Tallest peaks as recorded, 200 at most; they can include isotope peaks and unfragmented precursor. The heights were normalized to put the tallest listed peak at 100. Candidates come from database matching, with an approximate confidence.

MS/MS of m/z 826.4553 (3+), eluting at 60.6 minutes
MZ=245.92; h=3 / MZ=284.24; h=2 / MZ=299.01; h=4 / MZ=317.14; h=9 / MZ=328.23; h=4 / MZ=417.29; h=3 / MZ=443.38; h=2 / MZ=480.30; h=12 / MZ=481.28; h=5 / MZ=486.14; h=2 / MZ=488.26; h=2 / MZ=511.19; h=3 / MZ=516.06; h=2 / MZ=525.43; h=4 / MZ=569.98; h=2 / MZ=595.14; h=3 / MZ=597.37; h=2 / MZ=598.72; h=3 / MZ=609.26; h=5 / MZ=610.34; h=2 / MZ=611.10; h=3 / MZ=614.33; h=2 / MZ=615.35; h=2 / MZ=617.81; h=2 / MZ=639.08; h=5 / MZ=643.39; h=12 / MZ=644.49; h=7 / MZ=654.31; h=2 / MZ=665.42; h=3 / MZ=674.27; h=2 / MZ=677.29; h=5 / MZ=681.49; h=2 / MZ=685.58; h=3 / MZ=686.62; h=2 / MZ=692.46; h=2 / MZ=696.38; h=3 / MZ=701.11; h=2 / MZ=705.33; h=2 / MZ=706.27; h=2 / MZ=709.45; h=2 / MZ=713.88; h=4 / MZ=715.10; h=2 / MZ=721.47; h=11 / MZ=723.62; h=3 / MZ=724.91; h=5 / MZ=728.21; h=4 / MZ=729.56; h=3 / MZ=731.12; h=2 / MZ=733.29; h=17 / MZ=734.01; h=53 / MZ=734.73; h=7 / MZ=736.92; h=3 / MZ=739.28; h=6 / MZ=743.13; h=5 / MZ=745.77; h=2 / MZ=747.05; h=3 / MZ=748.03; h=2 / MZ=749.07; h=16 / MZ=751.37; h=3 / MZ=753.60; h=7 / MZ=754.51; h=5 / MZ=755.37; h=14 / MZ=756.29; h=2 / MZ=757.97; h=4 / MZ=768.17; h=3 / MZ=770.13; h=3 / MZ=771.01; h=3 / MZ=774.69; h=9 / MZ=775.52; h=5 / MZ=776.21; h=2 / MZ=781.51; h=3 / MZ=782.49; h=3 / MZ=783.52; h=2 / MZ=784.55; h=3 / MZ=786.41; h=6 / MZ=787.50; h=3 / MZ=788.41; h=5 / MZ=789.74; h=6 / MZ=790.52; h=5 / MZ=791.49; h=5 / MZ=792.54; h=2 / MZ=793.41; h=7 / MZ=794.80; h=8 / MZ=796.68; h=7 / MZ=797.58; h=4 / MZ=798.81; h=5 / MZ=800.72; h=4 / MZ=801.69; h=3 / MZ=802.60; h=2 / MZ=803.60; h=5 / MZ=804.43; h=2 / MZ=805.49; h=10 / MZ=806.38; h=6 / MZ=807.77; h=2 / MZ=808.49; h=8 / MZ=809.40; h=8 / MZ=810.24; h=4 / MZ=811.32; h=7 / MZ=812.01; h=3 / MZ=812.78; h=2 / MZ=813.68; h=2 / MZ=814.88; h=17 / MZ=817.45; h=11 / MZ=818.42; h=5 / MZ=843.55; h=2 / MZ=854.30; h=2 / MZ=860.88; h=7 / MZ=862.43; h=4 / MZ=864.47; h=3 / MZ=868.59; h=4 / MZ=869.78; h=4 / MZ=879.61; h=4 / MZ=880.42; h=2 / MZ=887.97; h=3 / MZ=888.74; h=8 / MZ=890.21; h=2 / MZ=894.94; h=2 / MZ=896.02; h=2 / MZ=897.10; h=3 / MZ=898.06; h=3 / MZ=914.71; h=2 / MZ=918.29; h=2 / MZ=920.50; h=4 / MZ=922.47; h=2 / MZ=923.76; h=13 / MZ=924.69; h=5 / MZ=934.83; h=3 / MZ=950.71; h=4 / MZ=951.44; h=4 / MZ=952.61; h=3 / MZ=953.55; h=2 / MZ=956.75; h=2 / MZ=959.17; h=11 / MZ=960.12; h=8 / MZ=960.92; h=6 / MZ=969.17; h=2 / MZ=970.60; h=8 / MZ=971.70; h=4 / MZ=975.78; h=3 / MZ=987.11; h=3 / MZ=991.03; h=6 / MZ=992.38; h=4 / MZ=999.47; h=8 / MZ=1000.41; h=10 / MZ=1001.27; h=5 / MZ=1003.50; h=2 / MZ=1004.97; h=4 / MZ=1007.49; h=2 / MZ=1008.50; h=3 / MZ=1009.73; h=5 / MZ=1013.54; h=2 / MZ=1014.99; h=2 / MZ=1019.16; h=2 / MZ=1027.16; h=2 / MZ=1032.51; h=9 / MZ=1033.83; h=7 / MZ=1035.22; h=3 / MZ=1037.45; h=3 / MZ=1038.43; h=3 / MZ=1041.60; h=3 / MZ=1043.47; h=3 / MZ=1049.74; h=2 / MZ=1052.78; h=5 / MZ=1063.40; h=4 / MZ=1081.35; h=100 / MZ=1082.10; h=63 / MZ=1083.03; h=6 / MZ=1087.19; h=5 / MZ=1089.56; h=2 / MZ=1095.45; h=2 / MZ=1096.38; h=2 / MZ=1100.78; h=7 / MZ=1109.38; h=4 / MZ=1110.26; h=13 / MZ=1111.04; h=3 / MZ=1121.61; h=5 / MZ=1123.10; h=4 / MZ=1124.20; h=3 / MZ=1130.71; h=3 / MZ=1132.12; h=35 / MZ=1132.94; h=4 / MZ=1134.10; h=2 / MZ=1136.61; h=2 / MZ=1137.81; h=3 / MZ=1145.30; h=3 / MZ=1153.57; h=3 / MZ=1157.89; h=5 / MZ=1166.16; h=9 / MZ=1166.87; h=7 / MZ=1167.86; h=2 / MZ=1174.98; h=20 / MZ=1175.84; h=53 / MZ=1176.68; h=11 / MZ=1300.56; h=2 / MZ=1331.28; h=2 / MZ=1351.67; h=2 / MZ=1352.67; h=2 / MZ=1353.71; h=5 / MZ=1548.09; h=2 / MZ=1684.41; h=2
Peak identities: 480.30 y4, 609.26 y5 +E, 793.41 y7 +AL, 864.47 y8 +A, 774.69 y15++, 923.76 y18++ +AQV, 959.17 y19++ +A, 1174.98 y23++, 814.88 y16-H2O++, 317.14 y3 or b3, 721.47 y21+++ or b21+++, 749.07 y22-H2O+++ or y22-NH3+++, 1032.51 y20++ or y10-NH3, 1081.35 y21++ or b21++, 1166.16 b23++ or y23-H2O++, 481.28 y4 M+1, 610.34 y5 M+1
Candidate sequences:
1) KSTPFAAQVAAERAGQAALEYGLK [99%]
Chemical formula: C110H177N31O34
Precursor mass error: +14.8 ppm
Matched intensity: 22%
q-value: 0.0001
Precursor neutral mass: 2476.344 Da
Stretches of unproven order: S2-F5, A7-V9, A10-Q16, A18-L19, Y21-K24

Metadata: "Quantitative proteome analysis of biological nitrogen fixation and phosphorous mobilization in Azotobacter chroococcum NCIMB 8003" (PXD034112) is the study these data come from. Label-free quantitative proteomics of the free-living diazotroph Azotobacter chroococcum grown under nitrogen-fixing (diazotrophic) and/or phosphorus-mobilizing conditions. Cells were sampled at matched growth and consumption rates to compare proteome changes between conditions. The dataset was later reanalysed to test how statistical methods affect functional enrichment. Sample conditions: organism: Azotobacter chroococcum; strain: NCIMB 8003; material: cells. The peptides result from digestion with trypsin. These are CID spectra acquired on Orbitrap Fusion. Low-resolution MS/MS; allow 0.5 m/z on fragment masses.